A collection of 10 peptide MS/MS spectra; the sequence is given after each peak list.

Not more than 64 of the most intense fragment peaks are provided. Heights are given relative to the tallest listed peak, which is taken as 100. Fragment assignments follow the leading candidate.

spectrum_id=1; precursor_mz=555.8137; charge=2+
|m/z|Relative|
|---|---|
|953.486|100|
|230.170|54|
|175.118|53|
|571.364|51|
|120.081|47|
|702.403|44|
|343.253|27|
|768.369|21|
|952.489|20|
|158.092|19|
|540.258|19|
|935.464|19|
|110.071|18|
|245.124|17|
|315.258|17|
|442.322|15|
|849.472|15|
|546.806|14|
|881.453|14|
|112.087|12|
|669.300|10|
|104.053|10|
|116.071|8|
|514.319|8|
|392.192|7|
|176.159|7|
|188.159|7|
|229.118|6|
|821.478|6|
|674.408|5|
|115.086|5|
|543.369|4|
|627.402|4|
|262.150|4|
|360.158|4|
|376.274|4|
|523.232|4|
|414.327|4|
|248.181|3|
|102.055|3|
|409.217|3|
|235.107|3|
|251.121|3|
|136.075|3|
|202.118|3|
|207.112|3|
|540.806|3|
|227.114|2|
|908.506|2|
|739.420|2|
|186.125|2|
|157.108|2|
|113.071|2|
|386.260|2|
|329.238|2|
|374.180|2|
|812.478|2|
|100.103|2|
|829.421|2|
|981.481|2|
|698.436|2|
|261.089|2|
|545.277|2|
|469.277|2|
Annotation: 102.055 Imm-E, 104.053 Imm-M, 112.087 Imm-R-NH3, 120.081 Imm-F, 157.108 y1-H2O, 158.092 y1-NH3, 175.118 y1, 207.112 internal FS-CO, 229.118 internal VE, 230.170 intact tag, 235.107 internal FS, 245.124 y2-NH3, 261.089 internal EM, 262.150 y2, 315.258 a1, 343.253 b1, 360.158 internal VEM, 392.192 y3-NH3, 409.217 y3, 414.327 a2, 442.322 b2, 523.232 y4-NH3, 540.258 y4, 543.369 a3, 546.806 parent-H2O^2, 571.364 b3, 669.300 y5, 674.408 a4, 702.403 b4, 768.369 y6, 821.478 a5, 849.472 b5
Shortlist:
  [TMT6plex]-LVEMFSR	90%
  [TMT6plex]-IVEMFSR	5%
I/L variants: identical fragment masses.
Calculated monoisotopic mass: 1109.6106 Da

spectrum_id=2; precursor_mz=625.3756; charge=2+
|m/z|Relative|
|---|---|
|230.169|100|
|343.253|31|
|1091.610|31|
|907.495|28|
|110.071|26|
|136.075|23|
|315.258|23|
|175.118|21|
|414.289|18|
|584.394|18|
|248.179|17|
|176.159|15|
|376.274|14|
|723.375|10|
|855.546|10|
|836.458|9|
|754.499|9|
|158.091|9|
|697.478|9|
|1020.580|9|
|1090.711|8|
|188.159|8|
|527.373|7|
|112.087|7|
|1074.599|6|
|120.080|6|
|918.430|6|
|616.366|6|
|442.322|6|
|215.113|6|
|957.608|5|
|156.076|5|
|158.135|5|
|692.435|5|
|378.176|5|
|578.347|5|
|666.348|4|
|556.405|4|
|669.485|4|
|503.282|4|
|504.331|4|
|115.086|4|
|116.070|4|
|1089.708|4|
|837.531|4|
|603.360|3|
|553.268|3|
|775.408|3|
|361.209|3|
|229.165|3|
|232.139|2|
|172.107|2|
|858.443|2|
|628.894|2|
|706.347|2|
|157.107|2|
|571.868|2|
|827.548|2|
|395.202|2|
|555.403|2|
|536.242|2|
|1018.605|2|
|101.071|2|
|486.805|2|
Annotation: 112.087 Imm-R-NH3, 136.075 Imm-Y, 157.107 y1-H2O, 158.091 y1-NH3, 175.118 y1, 215.113 y2-NH3, 230.169 intact tag, 232.139 y2, 315.258 a1, 343.253 b1, 378.176 y3-NH3, 395.202 y3, 414.289 b2, 527.373 b3, 536.242 y5-NH3, 553.268 y5, 584.394 b4, 616.366 parent-H2O^2, 666.348 y6, 669.485 a5, 697.478 b5, 706.347 y7-NH3, 723.375 y7, 754.499 b6, 827.548 a7, 836.458 y8, 837.531 b7-H2O, 855.546 b7, 907.495 y9, 1018.605 b8
Shortlist:
  [TMT6plex]-IALGLGTYGR	99%
Calculated monoisotopic mass: 1248.7393 Da

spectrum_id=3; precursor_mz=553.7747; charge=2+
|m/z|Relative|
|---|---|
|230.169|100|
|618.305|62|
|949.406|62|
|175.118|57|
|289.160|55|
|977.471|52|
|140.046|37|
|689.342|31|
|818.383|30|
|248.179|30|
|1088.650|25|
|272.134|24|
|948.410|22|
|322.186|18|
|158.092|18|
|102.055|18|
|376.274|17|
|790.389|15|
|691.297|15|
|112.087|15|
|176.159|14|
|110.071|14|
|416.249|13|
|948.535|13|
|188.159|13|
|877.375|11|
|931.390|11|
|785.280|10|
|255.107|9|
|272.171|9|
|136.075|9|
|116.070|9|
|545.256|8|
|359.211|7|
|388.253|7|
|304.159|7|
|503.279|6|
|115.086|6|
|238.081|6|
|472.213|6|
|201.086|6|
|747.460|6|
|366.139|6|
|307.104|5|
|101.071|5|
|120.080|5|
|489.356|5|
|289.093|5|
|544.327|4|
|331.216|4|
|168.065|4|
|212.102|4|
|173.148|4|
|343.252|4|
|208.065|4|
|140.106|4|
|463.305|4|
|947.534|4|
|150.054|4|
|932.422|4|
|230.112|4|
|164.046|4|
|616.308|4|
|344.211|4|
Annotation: 102.055 Imm-E, 112.087 Imm-R-NH3, 158.092 y1-NH3, 175.118 y1, 230.169 intact tag, 272.134 y2-NH3, 289.160 y2, 388.253 a1, 416.249 b1, 472.213 y4-NH3, 503.279 b2, 545.256 parent-NH3^2, 618.305 b3, 689.342 b4, 691.297 y6, 790.389 a5, 818.383 b5, 932.422 b6
Shortlist:
  [TMT6plex]-WSDAENR	98%
Calculated monoisotopic mass: 1105.5355 Da
Protein: Myb-like domain-containing protein (NEMVEDRAFT_v1g244636, A7SE65)

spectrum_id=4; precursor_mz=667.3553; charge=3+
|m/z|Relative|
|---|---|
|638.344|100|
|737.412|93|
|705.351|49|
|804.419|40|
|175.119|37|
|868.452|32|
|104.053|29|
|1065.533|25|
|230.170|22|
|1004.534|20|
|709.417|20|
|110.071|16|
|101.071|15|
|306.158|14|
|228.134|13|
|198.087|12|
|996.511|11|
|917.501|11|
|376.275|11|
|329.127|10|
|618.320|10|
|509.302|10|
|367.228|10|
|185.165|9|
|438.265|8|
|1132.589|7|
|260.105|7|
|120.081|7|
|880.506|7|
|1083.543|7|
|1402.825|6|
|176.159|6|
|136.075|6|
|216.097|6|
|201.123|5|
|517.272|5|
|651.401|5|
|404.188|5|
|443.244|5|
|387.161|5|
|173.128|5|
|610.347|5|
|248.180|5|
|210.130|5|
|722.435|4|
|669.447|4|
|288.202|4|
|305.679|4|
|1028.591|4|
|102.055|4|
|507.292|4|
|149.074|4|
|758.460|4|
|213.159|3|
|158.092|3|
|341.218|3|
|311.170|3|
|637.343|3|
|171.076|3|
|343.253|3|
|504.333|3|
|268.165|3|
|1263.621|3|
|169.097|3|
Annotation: 101.071 Imm-Q, 102.055 Imm-E, 104.053 Imm-M, 110.071 Imm-H, 158.092 y1-NH3, 173.128 internal SL-CO, 175.119 y1, 185.165 internal LV-CO, 198.087 internal QS-H2O, 201.123 internal SL, 213.159 internal LV, 216.097 internal QS, 228.134 internal LN, 230.170 intact tag, 260.105 internal MQ, 367.228 b1, 387.161 y3-NH3, 404.188 y3, 438.265 b2, 509.302 b3, 517.272 y4, 610.347 a4, 618.320 y5, 638.344 b4, 705.351 y6, 709.417 a5, 737.412 b5, 804.419 y7, 868.452 b6, 917.501 y8, 996.511 b7, 1004.534 y9, 1065.533 b8-H2O, 1083.543 b8, 1132.589 y10, 1263.621 y11
Shortlist:
  [TMT6plex]-HAAEVMQSLVSTLNDR	99%
Calculated monoisotopic mass: 1999.0360 Da
Protein: Endophilin-A (NEMVEDRAFT_v1g194841, A7SYP4)

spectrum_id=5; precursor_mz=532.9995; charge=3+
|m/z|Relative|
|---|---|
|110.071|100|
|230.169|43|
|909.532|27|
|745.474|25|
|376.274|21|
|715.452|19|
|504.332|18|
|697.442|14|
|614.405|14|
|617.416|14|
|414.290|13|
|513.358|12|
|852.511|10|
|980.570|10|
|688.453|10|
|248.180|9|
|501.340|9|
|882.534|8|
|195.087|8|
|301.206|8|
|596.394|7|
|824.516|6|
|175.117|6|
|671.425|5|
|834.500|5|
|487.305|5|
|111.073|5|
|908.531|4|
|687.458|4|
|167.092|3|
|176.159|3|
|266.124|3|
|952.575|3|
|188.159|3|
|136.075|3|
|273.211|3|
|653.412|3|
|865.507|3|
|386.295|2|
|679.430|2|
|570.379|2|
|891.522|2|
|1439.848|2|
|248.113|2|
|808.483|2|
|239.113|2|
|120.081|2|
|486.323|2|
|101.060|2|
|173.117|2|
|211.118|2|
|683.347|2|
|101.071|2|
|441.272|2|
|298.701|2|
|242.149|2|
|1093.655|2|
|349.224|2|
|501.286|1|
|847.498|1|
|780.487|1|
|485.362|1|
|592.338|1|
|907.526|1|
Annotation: 101.071 Imm-Q, 110.071 Imm-H, 111.073 Imm-H M+1, 167.092 internal HG-CO, 195.087 internal HG, 211.118 internal TH-CO, 230.169 intact tag, 239.113 internal TH, 242.149 internal LQ, 266.124 internal HGA, 273.211 a1, 301.206 b1, 376.274 y1, 386.295 a2, 414.290 b2, 485.362 a3, 486.323 y2-H2O, 487.305 y2-NH3, 504.332 y2, 513.358 b3, 596.394 b4-H2O, 614.405 b4, 617.416 y3, 671.425 y4-NH3, 687.458 a5, 688.453 y4, 697.442 b5-H2O, 715.452 b5, 745.474 y5, 824.516 a6, 834.500 b6-H2O, 852.511 b6, 865.507 y6-NH3, 882.534 y6, 891.522 b7-H2O, 909.532 b7, 952.575 a8, 980.570 b8, 1093.655 b9
Shortlist:
  [TMT6plex]-AIVTTHGALQK[TMT6plex]	99%
Calculated monoisotopic mass: 1595.9765 Da
Protein: D-3-phosphoglycerate dehydrogenase (NEMVEDRAFT_v1g170150, A7SFV8)

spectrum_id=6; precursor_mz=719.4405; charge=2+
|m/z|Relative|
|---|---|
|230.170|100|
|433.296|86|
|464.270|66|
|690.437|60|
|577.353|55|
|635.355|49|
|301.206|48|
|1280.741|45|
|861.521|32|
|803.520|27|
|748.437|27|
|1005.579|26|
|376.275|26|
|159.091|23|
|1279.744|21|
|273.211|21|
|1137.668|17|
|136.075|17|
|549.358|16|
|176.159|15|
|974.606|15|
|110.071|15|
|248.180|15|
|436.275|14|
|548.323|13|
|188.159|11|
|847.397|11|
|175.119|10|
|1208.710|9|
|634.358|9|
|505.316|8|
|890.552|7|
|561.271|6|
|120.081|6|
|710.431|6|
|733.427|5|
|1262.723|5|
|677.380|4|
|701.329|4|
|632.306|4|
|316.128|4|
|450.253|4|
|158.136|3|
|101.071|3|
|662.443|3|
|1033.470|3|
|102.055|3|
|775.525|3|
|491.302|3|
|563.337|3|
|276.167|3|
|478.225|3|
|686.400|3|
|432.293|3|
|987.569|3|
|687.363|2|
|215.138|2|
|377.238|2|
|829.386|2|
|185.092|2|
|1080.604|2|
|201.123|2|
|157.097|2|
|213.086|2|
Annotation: 136.075 Imm-Y, 201.123 internal IS, 230.170 intact tag, 273.211 a1, 301.206 b1, 376.275 y1, 433.296 y2, 436.275 a2, 464.270 b2, 548.323 y3, 549.358 a3, 577.353 b3, 635.355 y4, 662.443 a4, 690.437 b4, 710.431 parent-H2O^2, 748.437 y5, 775.525 a5, 803.520 b5, 861.521 y6, 890.552 b6, 974.606 y7, 987.569 b7-H2O, 1005.579 b7, 1137.668 y8
Shortlist:
  [TMT6plex]-AYILISDGK[TMT6plex]	99%
Calculated monoisotopic mass: 1436.8645 Da
Protein: Uncharacterized protein (NEMVEDRAFT_v1g10193, A7SSX1)

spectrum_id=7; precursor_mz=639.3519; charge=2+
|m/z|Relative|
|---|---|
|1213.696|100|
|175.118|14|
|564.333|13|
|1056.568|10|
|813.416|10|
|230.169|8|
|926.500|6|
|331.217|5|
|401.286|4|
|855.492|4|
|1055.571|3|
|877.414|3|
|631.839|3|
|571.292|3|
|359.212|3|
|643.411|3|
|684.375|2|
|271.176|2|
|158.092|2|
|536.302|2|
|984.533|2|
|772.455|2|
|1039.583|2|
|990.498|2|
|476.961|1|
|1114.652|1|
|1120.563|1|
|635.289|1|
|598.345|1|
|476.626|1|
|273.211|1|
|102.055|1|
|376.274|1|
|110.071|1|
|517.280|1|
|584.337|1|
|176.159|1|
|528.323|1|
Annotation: 102.055 Imm-E, 158.092 y1-NH3, 175.118 y1, 230.169 intact tag, 271.176 y2-NH3, 331.217 a1, 359.212 b1, 401.286 y3, 571.292 b3-CH4SO, 635.289 b3, 643.411 y5, 684.375 b4-CH4SO, 772.455 y6, 813.416 b5-CH4SO, 855.492 y7-CH4SO, 877.414 b5, 926.500 b6-CH4SO, 990.498 b6, 1039.583 b7-CH4SO
Shortlist:
  [TMT6plex]-EM[Oxidation]ELELIR	99%
Calculated monoisotopic mass: 1276.6900 Da
Protein: Dipeptidyl peptidase 2 (NEMVEDRAFT_v1g84126, A7RK54)

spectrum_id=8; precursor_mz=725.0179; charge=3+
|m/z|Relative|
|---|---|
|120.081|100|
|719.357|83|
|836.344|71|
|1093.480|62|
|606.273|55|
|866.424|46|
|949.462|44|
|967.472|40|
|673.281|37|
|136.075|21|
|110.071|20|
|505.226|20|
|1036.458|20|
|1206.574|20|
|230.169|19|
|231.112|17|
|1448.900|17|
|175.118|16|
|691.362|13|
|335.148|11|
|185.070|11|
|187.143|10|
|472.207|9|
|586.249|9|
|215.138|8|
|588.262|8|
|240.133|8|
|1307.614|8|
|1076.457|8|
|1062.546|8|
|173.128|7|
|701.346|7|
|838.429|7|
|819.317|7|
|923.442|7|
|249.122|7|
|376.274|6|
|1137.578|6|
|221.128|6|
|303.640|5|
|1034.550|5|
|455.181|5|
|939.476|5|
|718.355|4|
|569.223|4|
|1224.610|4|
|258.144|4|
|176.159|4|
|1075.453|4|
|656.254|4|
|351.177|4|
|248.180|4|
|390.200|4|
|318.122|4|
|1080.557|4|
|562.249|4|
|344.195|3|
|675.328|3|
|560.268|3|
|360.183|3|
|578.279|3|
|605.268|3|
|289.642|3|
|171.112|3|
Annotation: 110.071 Imm-H, 120.081 Imm-F, 136.075 Imm-Y, 171.112 internal LG, 175.118 y1, 187.143 internal TI-CO, 215.138 internal TI, 221.128 internal FT-CO, 230.169 intact tag, 231.112 internal FT-H2O, 240.133 internal LGS-H2O, 249.122 internal FT, 258.144 internal LGS, 318.122 y2-NH3, 335.148 y2, 390.200 b1, 455.181 y3-NH3, 472.207 y3, 505.226 b2, 569.223 y4-NH3, 578.279 a3, 586.249 y4, 588.262 b3-H2O, 606.273 b3, 656.254 y5-NH3, 673.281 y5, 691.362 a4, 701.346 b4-H2O, 719.357 b4, 819.317 y6-NH3, 836.344 y6, 838.429 a5, 866.424 b5, 939.476 a6, 949.462 b6-H2O, 967.472 b6, 1036.458 y8, 1062.546 b7-H2O, 1076.457 y9-NH3, 1080.557 b7, 1093.480 y9, 1137.578 b8, 1206.574 y10, 1224.610 b9, 1307.614 y11
Shortlist:
  [TMT6plex]-C[Carbamidomethyl]DTIFTLGSIYSNHC[Carbamidomethyl]R	99%
Calculated monoisotopic mass: 2172.0295 Da
Protein: Tryptophan synthase beta chain-like PALP domain-containing protein (NEMVEDRAFT_v1g113876, A7SD57)

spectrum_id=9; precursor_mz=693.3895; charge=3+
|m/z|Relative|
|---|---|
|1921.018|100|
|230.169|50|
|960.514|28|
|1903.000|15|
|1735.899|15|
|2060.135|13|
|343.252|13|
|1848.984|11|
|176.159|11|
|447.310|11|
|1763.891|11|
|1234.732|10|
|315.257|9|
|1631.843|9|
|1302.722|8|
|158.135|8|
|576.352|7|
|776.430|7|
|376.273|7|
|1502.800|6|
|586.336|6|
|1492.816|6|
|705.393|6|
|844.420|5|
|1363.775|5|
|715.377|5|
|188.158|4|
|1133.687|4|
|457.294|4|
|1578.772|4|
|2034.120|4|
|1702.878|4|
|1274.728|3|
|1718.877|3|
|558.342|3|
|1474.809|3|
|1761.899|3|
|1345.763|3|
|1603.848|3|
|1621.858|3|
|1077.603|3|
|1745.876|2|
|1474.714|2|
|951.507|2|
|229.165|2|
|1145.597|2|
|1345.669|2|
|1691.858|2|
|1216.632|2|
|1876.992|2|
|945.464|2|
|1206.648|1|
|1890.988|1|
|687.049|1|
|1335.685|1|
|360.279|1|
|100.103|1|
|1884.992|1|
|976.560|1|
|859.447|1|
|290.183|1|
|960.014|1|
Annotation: 230.169 intact tag, 315.257 a1, 343.252 b1, 376.273 y1, 447.310 y2, 457.294 b2, 558.342 a3, 576.352 y3, 586.336 b3, 705.393 y4, 715.377 b4, 776.430 y5, 844.420 b5, 859.447 y11-H2O^2, 945.464 b6, 1133.687 y6, 1234.732 y7, 1274.728 a7, 1302.722 b7, 1345.763 y8-H2O, 1363.775 y8, 1474.809 y9-H2O, 1492.816 y9, 1502.800 b9, 1603.848 y10-H2O, 1621.858 y10, 1631.843 b10, 1702.878 b11, 1718.877 y11-NH3, 1735.899 y11
Shortlist:
  [TMT6plex]-INEEETK[TMT6plex]AEEAK[TMT6plex]	99%
Calculated monoisotopic mass: 2077.1511 Da
Protein: Proteasome subunit alpha type-4 (NEMVEDRAFT_v1g148426, A7T700)

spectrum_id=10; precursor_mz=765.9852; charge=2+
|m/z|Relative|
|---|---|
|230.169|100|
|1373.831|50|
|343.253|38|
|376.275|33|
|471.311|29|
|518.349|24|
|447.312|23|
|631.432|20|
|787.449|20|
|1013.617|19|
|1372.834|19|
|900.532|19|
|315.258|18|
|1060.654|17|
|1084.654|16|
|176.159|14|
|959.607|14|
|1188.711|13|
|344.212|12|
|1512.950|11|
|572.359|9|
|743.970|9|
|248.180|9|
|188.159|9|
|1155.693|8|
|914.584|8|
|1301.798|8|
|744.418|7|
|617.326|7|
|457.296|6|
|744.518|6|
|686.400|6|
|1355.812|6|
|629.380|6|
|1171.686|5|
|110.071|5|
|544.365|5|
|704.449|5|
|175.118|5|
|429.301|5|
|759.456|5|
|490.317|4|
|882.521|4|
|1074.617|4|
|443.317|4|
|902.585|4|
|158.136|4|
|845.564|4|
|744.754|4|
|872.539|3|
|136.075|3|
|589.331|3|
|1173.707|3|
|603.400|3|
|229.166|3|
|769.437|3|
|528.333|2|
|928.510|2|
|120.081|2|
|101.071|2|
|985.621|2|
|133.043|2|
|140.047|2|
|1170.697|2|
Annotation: 101.071 Imm-Q, 230.169 intact tag, 315.258 a1, 343.253 b1, 376.275 y1, 429.301 y2-H2O, 443.317 a2, 447.312 y2, 471.311 b2, 518.349 y3, 544.365 a3, 572.359 b3, 629.380 b4, 631.432 y4, 686.400 b5, 744.518 y5, 759.456 a6, 769.437 b6-H2O, 787.449 b6, 845.564 y6, 872.539 a7, 882.521 b7-H2O, 900.532 b7, 902.585 y7, 959.607 y8, 985.621 a8, 1013.617 b8, 1060.654 y9, 1084.654 b9, 1155.693 b10, 1170.697 y10-H2O, 1171.686 y10-NH3, 1188.711 y10
Shortlist:
  [TMT6plex]-LQTGGTILAAK[TMT6plex]	99%
Calculated monoisotopic mass: 1529.9547 Da
Protein: Histone deacetylase 11 (NEMVEDRAFT_v1g241031, A7RVS1)

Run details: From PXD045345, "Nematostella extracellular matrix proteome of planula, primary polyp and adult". The biological source of the sample is Nematostella vectensis. Digestion of the proteins employed trypsin. The mass spectrometer was Q Exactive.